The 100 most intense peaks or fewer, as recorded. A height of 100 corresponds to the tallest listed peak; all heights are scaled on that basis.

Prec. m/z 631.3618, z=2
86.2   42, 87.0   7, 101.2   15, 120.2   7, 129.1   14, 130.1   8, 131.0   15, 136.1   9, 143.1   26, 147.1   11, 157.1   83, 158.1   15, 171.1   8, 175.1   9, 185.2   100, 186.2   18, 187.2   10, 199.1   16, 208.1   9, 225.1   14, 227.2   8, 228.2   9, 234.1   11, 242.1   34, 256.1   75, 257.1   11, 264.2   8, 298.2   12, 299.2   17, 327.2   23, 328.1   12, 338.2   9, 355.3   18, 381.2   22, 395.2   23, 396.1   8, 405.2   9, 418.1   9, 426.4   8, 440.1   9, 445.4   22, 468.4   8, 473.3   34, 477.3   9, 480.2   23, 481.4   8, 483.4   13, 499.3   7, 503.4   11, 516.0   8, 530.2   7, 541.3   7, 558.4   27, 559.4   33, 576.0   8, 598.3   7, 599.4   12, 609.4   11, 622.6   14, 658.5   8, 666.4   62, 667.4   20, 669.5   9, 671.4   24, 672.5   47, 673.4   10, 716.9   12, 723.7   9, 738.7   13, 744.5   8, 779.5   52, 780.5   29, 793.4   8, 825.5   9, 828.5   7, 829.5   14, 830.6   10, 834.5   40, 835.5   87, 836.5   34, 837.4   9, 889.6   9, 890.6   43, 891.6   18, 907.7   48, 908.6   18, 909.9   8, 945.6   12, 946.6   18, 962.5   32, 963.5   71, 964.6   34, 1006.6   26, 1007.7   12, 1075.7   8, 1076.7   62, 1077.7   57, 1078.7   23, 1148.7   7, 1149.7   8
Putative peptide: LAAVQLGEVFSK (secure)
Mods: none
Error: +1.0 ppm
Intensity explained: 37%
Bond coverage: 11 of 11
Residues whose order the peaks leave open: none
Matched peaks: 120.2: F immonium, 147.1: y1, 157.1: a2, 185.2: b2, 228.2: a3, 234.1: y2, 256.1: b3, 355.3: b4, 381.2: y3, 480.2: y4, 481.4: y4 13C, 483.4: b5, 609.4: y5, 622.6: parent-H2O^2, 666.4: y6, 667.4: y6 13C, 779.5: y7, 780.5: y7 13C, 889.6: y8-H2O, 907.7: y8, 908.6: y8 13C, 1006.6: y9, 1007.7: y9 13C, 1077.7: y10, 1078.7: y10 13C, 1148.7: y11

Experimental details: This one is from Toxoplasma gondii. The proteins underwent trypsin digestion. Tandem mass spectra were obtained on Orbitrap Eclipse. Fragments were measured at unit resolution, so match them within 0.5 m/z.